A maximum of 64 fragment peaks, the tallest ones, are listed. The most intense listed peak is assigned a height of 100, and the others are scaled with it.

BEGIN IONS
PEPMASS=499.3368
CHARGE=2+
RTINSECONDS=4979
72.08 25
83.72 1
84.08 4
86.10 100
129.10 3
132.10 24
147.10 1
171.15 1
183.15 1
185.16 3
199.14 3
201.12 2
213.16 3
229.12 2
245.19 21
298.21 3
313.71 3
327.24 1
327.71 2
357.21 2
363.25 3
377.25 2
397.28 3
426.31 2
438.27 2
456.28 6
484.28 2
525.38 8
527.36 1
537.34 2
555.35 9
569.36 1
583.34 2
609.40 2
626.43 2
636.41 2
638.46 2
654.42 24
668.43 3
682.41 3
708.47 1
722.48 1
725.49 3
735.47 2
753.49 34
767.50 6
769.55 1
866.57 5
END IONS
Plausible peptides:
- VEKVVVVIL: confident, 99%
PTMs: none | Calculated mass: 996.6583 Da | Error: +0.7 ppm | Intensity explained: 87% | Cleavages seen: 7 of 8 | Source protein: Mitotic spindle assembly checkpoint protein MAD2B (MAD2L2, Q9UI95) | Location: 80-88 | Observed mass: 996.659 Da
Peak labels:
  72.08 Imm-V
  84.08 Imm-K-NH3
  86.10 Imm-L/I
  132.10 y1
  171.15 internal VV-CO
  185.16 internal VI-CO
  199.14 internal VV
  201.12 a2
  213.16 internal VI
  229.12 b2
  245.19 y2
  298.21 internal VVV
  327.24 internal KVV
  327.71 b6(2+)
  357.21 b3
  377.25 b7(2+)
  397.28 internal VVVV
  426.31 internal KVVV
  438.27 b4-H2O
  456.28 b4
  527.36 a5
  537.34 b5-H2O
  555.35 b5
  626.43 a6
  636.41 b6-H2O
  654.42 b6
  725.49 a7
  735.47 b7-H2O
  753.49 b7
  769.55 y7
  866.57 b8

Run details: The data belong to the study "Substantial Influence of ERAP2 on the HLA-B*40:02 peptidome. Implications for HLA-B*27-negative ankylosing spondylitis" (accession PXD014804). Derived from Homo sapiens. Recorded for this sample: strain: HMy2.C1R transfected with HLA-B*40:02; material: B lymphoblastoid cells; extract: HLA class I-bound peptides (W6/32 immunoaffinity, acid elution). No protease was added before measurement. Fragment spectra were generated by HCD and measured on Q Exactive.